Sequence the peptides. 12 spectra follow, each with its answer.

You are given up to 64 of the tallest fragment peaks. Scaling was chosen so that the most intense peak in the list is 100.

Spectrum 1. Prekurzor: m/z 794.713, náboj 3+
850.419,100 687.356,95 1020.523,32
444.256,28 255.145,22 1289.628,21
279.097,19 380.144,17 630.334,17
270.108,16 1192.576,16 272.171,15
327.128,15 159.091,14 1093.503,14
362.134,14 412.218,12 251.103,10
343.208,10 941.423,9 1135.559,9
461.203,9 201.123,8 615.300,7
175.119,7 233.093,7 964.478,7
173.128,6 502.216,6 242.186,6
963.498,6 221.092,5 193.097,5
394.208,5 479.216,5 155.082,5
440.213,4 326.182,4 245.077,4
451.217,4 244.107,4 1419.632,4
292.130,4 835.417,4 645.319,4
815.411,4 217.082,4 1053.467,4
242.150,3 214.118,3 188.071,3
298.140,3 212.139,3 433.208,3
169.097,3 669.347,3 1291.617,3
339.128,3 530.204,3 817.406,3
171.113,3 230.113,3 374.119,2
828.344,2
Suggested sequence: YDTVLKDEEPGDGLYGWTAPR
Confidence: high, 99%
Also possible: -
Calculated mass: 2381.1176 Da
Protein match: G patch domain-containing protein 1 (GPATCH1, Q9BRR8)
Labelled peaks:
850.419,100(y7+) 687.356,95(y6+) 1020.523,32(y9+)
444.256,28(y4+) 255.145,22(y2-NH3+) 1289.628,21(y12+)
279.097,19(b2+) 380.144,17(b3+) 630.334,17(y5+)
270.108,16(PGD internal) 1192.576,16(y11+) 272.171,15(y2+)
327.128,15(PGDG internal) 159.091,14(imm W) 1093.503,14(b9+)
362.134,14(b3-H2O+) 412.218,12(?) 251.103,10(a2+)
343.208,10(y3+) 941.423,9(?) 1135.559,9(y10+)
461.203,9(b4-H2O+) 201.123,8(TV internal) 615.300,7(?)
175.119,7(y1+) 233.093,7(?) 964.478,7(?)
173.128,6(TV-CO internal) 502.216,6(KDEE internal) 242.186,6(LK internal)
963.498,6(y8+) 221.092,5(YG internal) 193.097,5(YG-CO internal)
394.208,5(?) 479.216,5(b4+) 155.082,5(PG internal)
440.213,4(PGDGL internal) 326.182,4(y3-NH3+) 245.077,4(DE internal)
451.217,4(a4+) 244.107,4(GW internal) 1419.632,4(b13+)
292.130,4(?) 835.417,4(b7+) 645.319,4(y12++)
815.411,4(?) 217.082,4(DT internal) 1053.467,4(?)
242.150,3(?) 214.118,3(y4-NH3++) 188.071,3(?)
298.140,3(?) 212.139,3(?) 433.208,3(?)
169.097,3(AP internal) 669.347,3(y6-H2O+) 1291.617,3(?)
339.128,3(?) 530.204,3(?) 817.406,3(b7-H2O+)
171.113,3(GL internal) 230.113,3(?) 374.119,2(DEE internal)
828.344,2(?)

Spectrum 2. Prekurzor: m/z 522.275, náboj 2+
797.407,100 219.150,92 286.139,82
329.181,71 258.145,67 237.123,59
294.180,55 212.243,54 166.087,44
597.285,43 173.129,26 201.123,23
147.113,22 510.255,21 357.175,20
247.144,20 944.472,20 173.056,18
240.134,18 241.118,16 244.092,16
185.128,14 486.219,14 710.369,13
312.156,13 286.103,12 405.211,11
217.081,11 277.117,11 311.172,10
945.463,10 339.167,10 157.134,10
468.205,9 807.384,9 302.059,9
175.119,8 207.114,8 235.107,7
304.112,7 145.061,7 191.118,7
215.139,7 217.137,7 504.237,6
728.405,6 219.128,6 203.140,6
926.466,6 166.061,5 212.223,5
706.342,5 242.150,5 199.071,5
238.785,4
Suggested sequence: VFSLSSEFK
Confidence: high, 99%
Also possible: -
Calculated mass: 1042.5335 Da
Protein match: U5 small nuclear ribonucleoprotein 200 kDa helicase (SNRNP200, O75643)
Labelled peaks:
797.407,100(y7+) 219.150,92(a2+) 286.139,82(?)
329.181,71(?) 258.145,67(?) 237.123,59(?)
294.180,55(y2+) 212.243,54(?) 166.087,44(?)
597.285,43(y5+) 173.129,26(?) 201.123,23(?)
147.113,22(y1+) 510.255,21(y4+) 357.175,20(?)
247.144,20(b2+) 944.472,20(y8+) 173.056,18(?)
240.134,18(?) 241.118,16(?) 244.092,16(?)
185.128,14(?) 486.219,14(?) 710.369,13(y6+)
312.156,13(?) 286.103,12(SSE-H2O internal) 405.211,11(y3-H2O+)
217.081,11(?) 277.117,11(?) 311.172,10(?)
945.463,10(?) 339.167,10(?) 157.134,10(?)
468.205,9(?) 807.384,9(?) 302.059,9(?)
175.119,8(?) 207.114,8(?) 235.107,7(?)
304.112,7(SSE internal) 145.061,7(?) 191.118,7(?)
215.139,7(?) 217.137,7(?) 504.237,6(?)
728.405,6(?) 219.128,6(?) 203.140,6(?)
926.466,6(y8-H2O+) 166.061,5(?) 212.223,5(?)
706.342,5(?) 242.150,5(?) 199.071,5(?)
238.785,4(?)

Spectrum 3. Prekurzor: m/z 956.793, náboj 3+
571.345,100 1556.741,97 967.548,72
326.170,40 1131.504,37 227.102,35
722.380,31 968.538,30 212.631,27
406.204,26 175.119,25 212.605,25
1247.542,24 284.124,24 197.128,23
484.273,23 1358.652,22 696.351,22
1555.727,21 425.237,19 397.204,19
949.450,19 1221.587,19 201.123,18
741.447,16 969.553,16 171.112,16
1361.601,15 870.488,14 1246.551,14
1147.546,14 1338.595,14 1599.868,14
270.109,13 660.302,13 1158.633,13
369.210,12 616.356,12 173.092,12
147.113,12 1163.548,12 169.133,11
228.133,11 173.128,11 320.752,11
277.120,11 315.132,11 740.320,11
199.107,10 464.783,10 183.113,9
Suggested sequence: AVMSGIHPAEDTEGTEFEPEGLPEVVK
Confidence: fairly high, 90%
Also possible: -
Calculated mass: 2867.3535 Da
Protein match: Centromere protein F (CENPF, P49454)
Labelled peaks:
571.345,100(y5+) 1556.741,97(?) 967.548,72(y9+)
326.170,40(PEV internal) 1131.504,37(?) 227.102,35(?)
722.380,31(?) 968.538,30(?) 212.631,27(?)
406.204,26(?) 175.119,25(?) 212.605,25(?)
1247.542,24(?) 284.124,24(PEG internal) 197.128,23(?)
484.273,23(y9++) 1358.652,22(?) 696.351,22(b7+)
1555.727,21(?) 425.237,19(PEVV internal) 397.204,19(b8++)
949.450,19(?) 1221.587,19(?) 201.123,18(?)
741.447,16(y7+) 969.553,16(?) 171.112,16(b2+)
1361.601,15(?) 870.488,14(y8+) 1246.551,14(?)
1147.546,14(?) 1338.595,14(b13+) 1599.868,14(?)
270.109,13(?) 660.302,13(?) 1158.633,13(?)
369.210,12(?) 616.356,12(?) 173.092,12(?)
147.113,12(y1+) 1163.548,12(?) 169.133,11(?)
228.133,11(?) 173.128,11(y3++) 320.752,11(?)
277.120,11(?) 315.132,11(?) 740.320,11(?)
199.107,10(?) 464.783,10(?) 183.113,9(?)

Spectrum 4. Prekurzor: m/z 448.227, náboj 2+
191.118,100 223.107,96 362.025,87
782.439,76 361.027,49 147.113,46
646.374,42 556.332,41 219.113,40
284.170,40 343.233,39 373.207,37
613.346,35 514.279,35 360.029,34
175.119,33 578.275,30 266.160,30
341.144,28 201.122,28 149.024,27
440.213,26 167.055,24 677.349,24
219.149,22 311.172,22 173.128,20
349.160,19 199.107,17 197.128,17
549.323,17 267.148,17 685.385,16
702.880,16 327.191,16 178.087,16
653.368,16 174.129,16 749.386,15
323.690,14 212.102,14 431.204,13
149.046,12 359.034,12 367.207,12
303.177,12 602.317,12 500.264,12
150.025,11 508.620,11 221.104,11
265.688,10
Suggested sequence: AFVFM[+15.9949]HK
Confidence: high, 99%
Also possible: -
Calculated mass: 894.4422 Da
Protein match: Pre-mRNA-splicing factor SYF1 (XAB2, Q9HCS7)
Labelled peaks:
191.118,100(a2+) 223.107,96(?) 362.025,87(?)
782.439,76(?) 361.027,49(?) 147.113,46(y1+)
646.374,42(?) 556.332,41(?) 219.113,40(b2+)
284.170,40(y2+) 343.233,39(?) 373.207,37(?)
613.346,35(y5-CH4SO+) 514.279,35(y4-CH4SO+) 360.029,34(?)
175.119,33(?) 578.275,30(y4+) 266.160,30(y2-H2O+)
341.144,28(?) 201.122,28(?) 149.024,27(?)
440.213,26(?) 167.055,24(?) 677.349,24(y5+)
219.149,22(?) 311.172,22(?) 173.128,20(?)
349.160,19(?) 199.107,17(?) 197.128,17(?)
549.323,17(?) 267.148,17(y2-NH3+) 685.385,16(?)
702.880,16(?) 327.191,16(?) 178.087,16(?)
653.368,16(?) 174.129,16(?) 749.386,15(?)
323.690,14(?) 212.102,14(?) 431.204,13(y3+)
149.046,12(?) 359.034,12(?) 367.207,12(y3-CH4SO+)
303.177,12(?) 602.317,12(?) 500.264,12(?)
150.025,11(?) 508.620,11(?) 221.104,11(?)
265.688,10(?)

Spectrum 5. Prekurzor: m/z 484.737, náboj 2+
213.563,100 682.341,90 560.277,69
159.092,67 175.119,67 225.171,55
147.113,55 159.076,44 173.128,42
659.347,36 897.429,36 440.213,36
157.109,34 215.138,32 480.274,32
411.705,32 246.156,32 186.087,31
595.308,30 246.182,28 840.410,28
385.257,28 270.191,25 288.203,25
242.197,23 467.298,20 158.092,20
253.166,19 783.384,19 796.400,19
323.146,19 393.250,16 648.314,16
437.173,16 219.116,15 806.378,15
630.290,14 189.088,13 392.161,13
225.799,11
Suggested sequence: AGGTSDSFVK
Confidence: high, 99%
Also possible: -
Calculated mass: 967.4611 Da
Protein match: Synaptotagmin-like protein 4 (SYTL4, Q96C24)
Labelled peaks:
213.563,100(?) 682.341,90(y6+) 560.277,69(?)
159.092,67(?) 175.119,67(?) 225.171,55(?)
147.113,55(y1+) 159.076,44(?) 173.128,42(?)
659.347,36(?) 897.429,36(y9+) 440.213,36(y9-H2O++)
157.109,34(?) 215.138,32(?) 480.274,32(?)
411.705,32(y8-H2O++) 246.156,32(?) 186.087,31(b3+)
595.308,30(y5+) 246.182,28(y2+) 840.410,28(y8+)
385.257,28(?) 270.191,25(?) 288.203,25(?)
242.197,23(?) 467.298,20(?) 158.092,20(a3+)
253.166,19(?) 783.384,19(y7+) 796.400,19(?)
323.146,19(?) 393.250,16(y3+) 648.314,16(?)
437.173,16(?) 219.116,15(?) 806.378,15(?)
630.290,14(?) 189.088,13(?) 392.161,13(?)
225.799,11(?)

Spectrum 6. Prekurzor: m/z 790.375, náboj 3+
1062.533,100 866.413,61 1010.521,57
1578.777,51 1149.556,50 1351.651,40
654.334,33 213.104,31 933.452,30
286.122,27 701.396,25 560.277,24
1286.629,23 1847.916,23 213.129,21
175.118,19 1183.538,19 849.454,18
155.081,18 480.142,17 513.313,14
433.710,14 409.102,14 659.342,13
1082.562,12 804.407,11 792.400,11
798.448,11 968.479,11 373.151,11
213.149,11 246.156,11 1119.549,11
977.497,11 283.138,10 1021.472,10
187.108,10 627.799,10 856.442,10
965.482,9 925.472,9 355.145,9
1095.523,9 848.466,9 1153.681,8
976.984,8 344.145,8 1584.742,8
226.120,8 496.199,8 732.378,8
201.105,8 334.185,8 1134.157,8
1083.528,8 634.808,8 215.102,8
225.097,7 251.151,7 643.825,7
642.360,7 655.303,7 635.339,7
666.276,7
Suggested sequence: MPGMSPANPSLHSPVPDASHSPR
Confidence: high, 99%
Also possible: -
Calculated mass: 2368.1052 Da
Protein match: Mediator of RNA polymerase II transcription subunit 14 (MED14, O60244)
Labelled peaks:
1062.533,100(y10+) 866.413,61(y8+) 1010.521,57(?)
1578.777,51(?) 1149.556,50(y11+) 1351.651,40(?)
654.334,33(y6+) 213.104,31(?) 933.452,30(?)
286.122,27(b3+) 701.396,25(?) 560.277,24(?)
1286.629,23(y12+) 1847.916,23(y18-H2O+) 213.129,21(?)
175.118,19(y1+) 1183.538,19(?) 849.454,18(?)
155.081,18(PG internal) 480.142,17(?) 513.313,14(?)
433.710,14(y8++) 409.102,14(?) 659.342,13(?)
1082.562,12(?) 804.407,11(?) 792.400,11(y15++)
798.448,11(?) 968.479,11(y19-NH3++) 373.151,11(?)
213.149,11(?) 246.156,11(?) 1119.549,11(y22++)
977.497,11(?) 283.138,10(PAN internal) 1021.472,10(?)
187.108,10(?) 627.799,10(?) 856.442,10(?)
965.482,9(y9+) 925.472,9(?) 355.145,9(?)
1095.523,9(?) 848.466,9(?) 1153.681,8(?)
976.984,8(y19++) 344.145,8(?) 1584.742,8(?)
226.120,8(?) 496.199,8(?) 732.378,8(?)
201.105,8(a2+) 334.185,8(?) 1134.157,8(?)
1083.528,8(?) 634.808,8(y12-H2O++) 215.102,8(?)
225.097,7(HS internal) 251.151,7(LH internal) 643.825,7(y12++)
642.360,7(?) 655.303,7(?) 635.339,7(?)
666.276,7(?)

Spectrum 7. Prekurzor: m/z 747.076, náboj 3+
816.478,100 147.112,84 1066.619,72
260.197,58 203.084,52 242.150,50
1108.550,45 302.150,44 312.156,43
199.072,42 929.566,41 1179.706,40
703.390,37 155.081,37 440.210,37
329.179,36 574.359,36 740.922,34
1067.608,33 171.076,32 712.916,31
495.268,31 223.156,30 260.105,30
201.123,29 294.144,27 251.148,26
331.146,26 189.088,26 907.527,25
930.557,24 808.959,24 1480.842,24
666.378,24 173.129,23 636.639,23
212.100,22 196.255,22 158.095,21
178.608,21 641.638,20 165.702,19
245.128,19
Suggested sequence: ESLQMAVGPFLHILESNLLK
Confidence: fairly high, 90%
Also possible: -
Calculated mass: 2238.2082 Da
Protein match: Lysophosphatidic acid phosphatase type 6 (ACP6, Q9NPH0)
Labelled peaks:
816.478,100(y7+) 147.112,84(y1+) 1066.619,72(y9+)
260.197,58(y2+) 203.084,52(MA internal) 242.150,50(LQ internal)
1108.550,45(?) 302.150,44(MAV internal) 312.156,43(b3-H2O+)
199.072,42(b2-H2O+) 929.566,41(y8+) 1179.706,40(y10+)
703.390,37(y6+) 155.081,37(GP internal) 440.210,37(b4-H2O+)
329.179,36(SLQ internal) 574.359,36(y5+) 740.922,34(y13++)
1067.608,33(?) 171.076,32(?) 712.916,31(?)
495.268,31(PFLH internal) 223.156,30(LH-CO internal) 260.105,30(QM internal)
201.123,29(SL internal) 294.144,27(?) 251.148,26(LH internal)
331.146,26(?) 189.088,26(a2+) 907.527,25(?)
930.557,24(?) 808.959,24(?) 1480.842,24(y13+)
666.378,24(?) 173.129,23(SL-CO internal) 636.639,23(?)
212.100,22(?) 196.255,22(?) 158.095,21(?)
178.608,21(?) 641.638,20(?) 165.702,19(?)
245.128,19(PF internal)

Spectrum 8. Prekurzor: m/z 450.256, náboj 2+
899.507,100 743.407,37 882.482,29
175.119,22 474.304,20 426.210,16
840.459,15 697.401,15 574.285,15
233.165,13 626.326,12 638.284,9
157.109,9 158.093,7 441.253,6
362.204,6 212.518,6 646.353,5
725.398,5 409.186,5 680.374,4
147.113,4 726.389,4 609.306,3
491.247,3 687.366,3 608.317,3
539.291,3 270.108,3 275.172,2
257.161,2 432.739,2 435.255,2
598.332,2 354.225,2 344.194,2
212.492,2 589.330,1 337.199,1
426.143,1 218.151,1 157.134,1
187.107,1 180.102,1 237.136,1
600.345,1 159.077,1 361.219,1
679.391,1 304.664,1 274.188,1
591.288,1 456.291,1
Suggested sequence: RPGDLSVR
Confidence: high, 99%
Also possible: -
Calculated mass: 898.4985 Da
Protein match: SWI/SNF-related matrix-associated actin-dependent regulator of chromatin subfamily D member 3 (SMARCD3, Q6STE5)
Labelled peaks:
899.507,100(p+) 743.407,37(y7+) 882.482,29(?)
175.119,22(y1+) 474.304,20(y4+) 426.210,16(b4+)
840.459,15(?) 697.401,15(a7+) 574.285,15(?)
233.165,13(?) 626.326,12(b6+) 638.284,9(?)
157.109,9(y1-H2O+) 158.093,7(y1-NH3+) 441.253,6(p-H2O++)
362.204,6(?) 212.518,6(?) 646.353,5(y6+)
725.398,5(b7+) 409.186,5(b4-NH3+) 680.374,4(?)
147.113,4(?) 726.389,4(?) 609.306,3(b6-NH3+)
491.247,3(?) 687.366,3(?) 608.317,3(b6-H2O+)
539.291,3(b5+) 270.108,3(PGD internal) 275.172,2(?)
257.161,2(y2-NH3+) 432.739,2(?) 435.255,2(?)
598.332,2(a6+) 354.225,2(?) 344.194,2(y3-NH3+)
212.492,2(?) 589.330,1(y5+) 337.199,1(?)
426.143,1(?) 218.151,1(?) 157.134,1(?)
187.107,1(?) 180.102,1(?) 237.136,1(b2-NH3+)
600.345,1(?) 159.077,1(?) 361.219,1(y3+)
679.391,1(?) 304.664,1(b6-H2O++) 274.188,1(y2+)
591.288,1(?) 456.291,1(y4-H2O+)

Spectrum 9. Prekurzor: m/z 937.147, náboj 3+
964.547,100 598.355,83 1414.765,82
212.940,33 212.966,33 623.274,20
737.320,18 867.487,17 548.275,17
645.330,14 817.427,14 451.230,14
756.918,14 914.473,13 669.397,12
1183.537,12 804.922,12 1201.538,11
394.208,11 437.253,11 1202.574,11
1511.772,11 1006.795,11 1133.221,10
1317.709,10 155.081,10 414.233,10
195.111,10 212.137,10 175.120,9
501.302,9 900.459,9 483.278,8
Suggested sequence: GPPGGAGEGGPPAQAPPPPQQPPTAPPSGLK
Confidence: fairly high, 90%
Also possible: -
Calculated mass: 2808.4195 Da
Protein match: B-cell CLL/lymphoma 9-like protein (BCL9L, Q86UU0)
Labelled peaks:
964.547,100(y10+) 598.355,83(y6+) 1414.765,82(y14+)
212.940,33(?) 212.966,33(?) 623.274,20(b8+)
737.320,18(b10+) 867.487,17(y9+) 548.275,17(?)
645.330,14(PPPPQQ internal) 817.427,14(?) 451.230,14(PPQQ internal)
756.918,14(?) 914.473,13(?) 669.397,12(y7+)
1183.537,12(b15-H2O+) 804.922,12(?) 1201.538,11(b15+)
394.208,11(PPAQ internal) 437.253,11(?) 1202.574,11(?)
1511.772,11(?) 1006.795,11(?) 1133.221,10(?)
1317.709,10(y13+) 155.081,10(b2+) 414.233,10(?)
195.111,10(PP internal) 212.137,10(?) 175.120,9(?)
501.302,9(y5+) 900.459,9(?) 483.278,8(?)

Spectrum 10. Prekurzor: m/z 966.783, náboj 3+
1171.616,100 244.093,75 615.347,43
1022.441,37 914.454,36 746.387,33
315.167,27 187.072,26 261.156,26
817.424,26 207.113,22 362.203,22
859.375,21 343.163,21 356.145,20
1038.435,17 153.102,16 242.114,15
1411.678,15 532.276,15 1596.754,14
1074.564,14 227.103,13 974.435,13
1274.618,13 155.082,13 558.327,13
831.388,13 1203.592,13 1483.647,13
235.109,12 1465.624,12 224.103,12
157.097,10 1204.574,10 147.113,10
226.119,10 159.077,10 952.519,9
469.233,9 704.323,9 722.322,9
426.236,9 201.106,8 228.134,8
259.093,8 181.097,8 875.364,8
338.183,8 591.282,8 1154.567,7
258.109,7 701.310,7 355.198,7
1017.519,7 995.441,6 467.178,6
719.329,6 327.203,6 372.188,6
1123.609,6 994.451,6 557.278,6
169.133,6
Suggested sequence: AYEQVMHYPGYGSPM[+15.9949]PGSLAMGPVTNK
Confidence: high, 99%
Also possible: -
Calculated mass: 2897.3187 Da
Protein match: Hepatocyte nuclear factor 3-beta (FOXA2, Q9Y261)
Labelled peaks:
1171.616,100(y12+) 244.093,75(?) 615.347,43(y6+)
1022.441,37(b8+) 914.454,36(?) 746.387,33(y7+)
315.167,27(VTN internal) 187.072,26(?) 261.156,26(y2+)
817.424,26(y8+) 207.113,22(a2+) 362.203,22(y3+)
859.375,21(b7+) 343.163,21(?) 356.145,20(?)
1038.435,17(?) 153.102,16(?) 242.114,15(GSP internal)
1411.678,15(?) 532.276,15(?) 1596.754,14(?)
1074.564,14(y11+) 227.103,13(?) 974.435,13(?)
1274.618,13(?) 155.082,13(PG internal) 558.327,13(y5+)
831.388,13(a7+) 1203.592,13(?) 1483.647,13(b13+)
235.109,12(b2+) 1465.624,12(b13-H2O+) 224.103,12(GSP-H2O internal)
157.097,10(?) 1204.574,10(?) 147.113,10(y1+)
226.119,10(?) 159.077,10(?) 952.519,9(?)
469.233,9(?) 704.323,9(?) 722.322,9(b6+)
426.236,9(PGSLA internal) 201.106,8(?) 228.134,8(QV internal)
259.093,8(?) 181.097,8(?) 875.364,8(?)
338.183,8(?) 591.282,8(b5+) 1154.567,7(?)
258.109,7(EQ internal) 701.310,7(?) 355.198,7(PGSL internal)
1017.519,7(?) 995.441,6(?) 467.178,6(?)
719.329,6(?) 327.203,6(?) 372.188,6(?)
1123.609,6(?) 994.451,6(a8+) 557.278,6(PGSLAM internal)
169.133,6(?)

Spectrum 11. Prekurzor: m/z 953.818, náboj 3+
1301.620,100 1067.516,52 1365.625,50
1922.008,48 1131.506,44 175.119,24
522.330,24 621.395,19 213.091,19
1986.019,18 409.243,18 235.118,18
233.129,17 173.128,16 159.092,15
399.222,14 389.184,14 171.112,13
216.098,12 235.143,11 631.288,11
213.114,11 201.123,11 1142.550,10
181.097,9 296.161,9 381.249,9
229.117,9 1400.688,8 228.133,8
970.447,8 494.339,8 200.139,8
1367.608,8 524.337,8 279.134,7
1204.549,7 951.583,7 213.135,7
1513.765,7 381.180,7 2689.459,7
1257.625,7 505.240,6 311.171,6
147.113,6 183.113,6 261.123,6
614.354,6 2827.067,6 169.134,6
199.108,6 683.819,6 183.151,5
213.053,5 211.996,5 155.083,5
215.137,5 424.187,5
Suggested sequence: GIIDLTNM[+15.9949]PPTILVPHPGGTSTPPM[+15.9949]DR
Confidence: fairly high, 90%
Also possible: -
Calculated mass: 2858.4307 Da
Protein match: Nuclear receptor corepressor 1 (NCOR1, O75376)
Labelled peaks:
1301.620,100(y13-CH4SO+) 1067.516,52(y11-CH4SO+) 1365.625,50(y13+)
1922.008,48(b19-H2O+) 1131.506,44(y11+) 175.119,24(y1+)
522.330,24(PPTIL internal) 621.395,19(PPTILV internal) 213.091,19(?)
1986.019,18(y19+) 409.243,18(PPTI internal) 235.118,18(?)
233.129,17(?) 173.128,16(?) 159.092,15(?)
399.222,14(b4+) 389.184,14(?) 171.112,13(b2+)
216.098,12(GGT internal) 235.143,11(?) 631.288,11(y5+)
213.114,11(?) 201.123,11(?) 1142.550,10(?)
181.097,9(?) 296.161,9(PPT internal) 381.249,9(?)
229.117,9(?) 1400.688,8(y14-CH4SO+) 228.133,8(?)
970.447,8(?) 494.339,8(?) 200.139,8(?)
1367.608,8(?) 524.337,8(?) 279.134,7(?)
1204.549,7(?) 951.583,7(?) 213.135,7(?)
1513.765,7(y15-CH4SO+) 381.180,7(?) 2689.459,7(?)
1257.625,7(?) 505.240,6(?) 311.171,6(?)
147.113,6(?) 183.113,6(?) 261.123,6(?)
614.354,6(?) 2827.067,6(?) 169.134,6(?)
199.108,6(?) 683.819,6(?) 183.151,5(?)
213.053,5(?) 211.996,5(?) 155.083,5(?)
215.137,5(?) 424.187,5(?)

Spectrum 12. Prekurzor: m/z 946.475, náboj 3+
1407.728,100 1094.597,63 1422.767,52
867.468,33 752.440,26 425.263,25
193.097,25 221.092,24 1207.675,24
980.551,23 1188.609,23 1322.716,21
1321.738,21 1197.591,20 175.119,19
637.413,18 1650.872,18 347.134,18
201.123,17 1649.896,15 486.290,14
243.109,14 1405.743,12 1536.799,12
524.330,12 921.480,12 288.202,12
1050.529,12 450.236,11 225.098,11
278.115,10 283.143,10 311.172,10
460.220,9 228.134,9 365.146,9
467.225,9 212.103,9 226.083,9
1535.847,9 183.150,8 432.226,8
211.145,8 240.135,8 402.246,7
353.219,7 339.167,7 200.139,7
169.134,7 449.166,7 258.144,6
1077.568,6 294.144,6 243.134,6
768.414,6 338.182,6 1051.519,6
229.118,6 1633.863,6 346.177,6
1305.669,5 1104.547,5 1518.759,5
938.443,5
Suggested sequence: GYGSIYFEGDVNLTNLNLDDIVHIR
Confidence: high, 99%
Also possible: -
Calculated mass: 2836.4032 Da
Protein match: Nuclear pore complex protein Nup98-Nup96 (NUP98, P52948)
Labelled peaks:
1407.728,100(?) 1094.597,63(y9+) 1422.767,52(y12+)
867.468,33(y7+) 752.440,26(y6+) 425.263,25(y3+)
193.097,25(a2+) 221.092,24(b2+) 1207.675,24(y10+)
980.551,23(y8+) 1188.609,23(?) 1322.716,21(?)
1321.738,21(?) 1197.591,20(?) 175.119,19(y1+)
637.413,18(y5+) 1650.872,18(?) 347.134,18(b4-H2O+)
201.123,17(SI internal) 1649.896,15(y14+) 486.290,14(?)
243.109,14(?) 1405.743,12(y12-NH3+) 1536.799,12(?)
524.330,12(y4+) 921.480,12(?) 288.202,12(y2+)
1050.529,12(?) 450.236,11(?) 225.098,11(?)
278.115,10(b3+) 283.143,10(?) 311.172,10(?)
460.220,9(b5-H2O+) 228.134,9(NL internal) 365.146,9(b4+)
467.225,9(?) 212.103,9(?) 226.083,9(?)
1535.847,9(y13+) 183.150,8(?) 432.226,8(?)
211.145,8(?) 240.135,8(GSI-H2O internal) 402.246,7(?)
353.219,7(?) 339.167,7(?) 200.139,7(NL-CO internal)
169.134,7(?) 449.166,7(FEGD internal) 258.144,6(GSI internal)
1077.568,6(y9-NH3+) 294.144,6(?) 243.134,6(?)
768.414,6(?) 338.182,6(?) 1051.519,6(?)
229.118,6(LD internal) 1633.863,6(?) 346.177,6(?)
1305.669,5(?) 1104.547,5(?) 1518.759,5(?)
938.443,5(?)

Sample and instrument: The sample was prepared from Homo sapiens. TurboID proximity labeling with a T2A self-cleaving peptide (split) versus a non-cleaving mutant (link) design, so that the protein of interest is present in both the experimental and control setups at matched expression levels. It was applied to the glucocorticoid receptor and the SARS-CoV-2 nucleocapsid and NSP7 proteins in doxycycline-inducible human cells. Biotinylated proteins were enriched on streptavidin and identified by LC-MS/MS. Enzyme: trypsin. Spectra from Q Exactive HF. Fragment m/z values are singly charged equivalents where a charge could be assigned, and as recorded otherwise.